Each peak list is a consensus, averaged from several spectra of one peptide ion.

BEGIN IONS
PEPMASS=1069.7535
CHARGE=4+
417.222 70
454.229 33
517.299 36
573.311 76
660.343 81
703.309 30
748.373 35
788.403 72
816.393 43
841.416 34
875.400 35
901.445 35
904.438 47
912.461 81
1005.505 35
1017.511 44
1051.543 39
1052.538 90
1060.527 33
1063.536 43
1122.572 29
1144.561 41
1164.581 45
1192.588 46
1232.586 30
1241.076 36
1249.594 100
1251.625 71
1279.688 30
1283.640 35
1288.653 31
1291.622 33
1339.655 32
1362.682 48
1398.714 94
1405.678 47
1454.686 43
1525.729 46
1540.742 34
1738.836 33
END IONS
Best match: NASLGEMITNLSGM(+15.99)GVSVPN(+0.98)GFATTADAFNQFLDQSGVNQR
Confidence: fair, 65%
Other candidates: NASLGEMITN(+0.98)LSGM(+15.99)GVSVPNGFATTADAFNQFLDQSGVNQR, speculative, 25%
Protein: Phosphoenolpyruvate synthase (ppsA, P23538) | Location: 28-68 | Organism: Escherichia coli
Fragment matches, taking the likeliest candidate: 660.343 = y6, 573.311 = y5, 788.403 = y7, 417.222 = y3, 1405.678 = y12, 816.393 = b8, 1144.561 = b11, 1241.076 = y23-H2O++, 1291.622 = y11, 1738.836 = y15, 703.309 = b7

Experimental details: The sample is from Escherichia coli. Fragmentation used: HCD.